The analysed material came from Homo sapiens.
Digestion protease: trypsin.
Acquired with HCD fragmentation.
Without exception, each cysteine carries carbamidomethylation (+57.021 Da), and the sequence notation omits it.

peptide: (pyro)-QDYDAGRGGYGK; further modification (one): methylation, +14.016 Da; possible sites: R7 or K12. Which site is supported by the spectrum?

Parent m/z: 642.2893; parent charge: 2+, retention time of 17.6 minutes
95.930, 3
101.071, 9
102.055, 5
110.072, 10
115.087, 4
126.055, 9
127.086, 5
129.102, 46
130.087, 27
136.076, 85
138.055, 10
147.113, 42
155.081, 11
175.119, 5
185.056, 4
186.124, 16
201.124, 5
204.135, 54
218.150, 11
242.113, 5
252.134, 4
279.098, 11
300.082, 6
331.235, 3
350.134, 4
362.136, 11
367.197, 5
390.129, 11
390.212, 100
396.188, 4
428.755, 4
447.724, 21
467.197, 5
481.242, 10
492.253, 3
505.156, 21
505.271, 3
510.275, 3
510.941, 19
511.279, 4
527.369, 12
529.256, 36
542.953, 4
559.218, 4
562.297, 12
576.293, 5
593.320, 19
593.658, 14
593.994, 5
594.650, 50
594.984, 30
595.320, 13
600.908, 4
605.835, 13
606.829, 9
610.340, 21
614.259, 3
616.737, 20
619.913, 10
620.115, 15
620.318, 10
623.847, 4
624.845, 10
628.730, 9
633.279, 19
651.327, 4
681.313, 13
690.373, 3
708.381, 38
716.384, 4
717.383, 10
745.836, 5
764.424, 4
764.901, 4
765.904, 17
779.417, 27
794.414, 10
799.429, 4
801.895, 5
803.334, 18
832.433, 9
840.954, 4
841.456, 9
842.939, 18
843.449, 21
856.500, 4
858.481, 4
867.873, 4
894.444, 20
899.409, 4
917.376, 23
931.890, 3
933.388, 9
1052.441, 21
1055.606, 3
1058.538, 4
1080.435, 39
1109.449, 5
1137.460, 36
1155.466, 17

The fragment evidence, y1 at 147.113, y2 at 204.135 and b10 at 1080.435, agrees with R7 but not with K12. The modification is on R7: (pyro)-QDYDAGR(me)GGYGK.

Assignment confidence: near certain, 98%
Interpreted peaks:
- 390.212: y8++
- 136.076: immonium Y
- 204.135: y2
- 129.102: y1-H2O
- 147.113: y1
- 1080.435: b10
- 708.381: y7
- 529.256: y10++
- 1137.460: b11
- 779.417: y8
- 130.087: y1-NH3
- 917.376: b9
- 505.156: b4
- 1052.441: a10
- 447.724: y9++
- 894.444: y9
- 633.279: precursor-H2O++
- 803.334: b7
- 186.124: y2-H2O
- 362.136: a3
- 390.129: b3
- 279.098: internal DY
- 481.242: y5
- 101.071: immonium Q
- 367.197: y3
- 350.134: internal YDA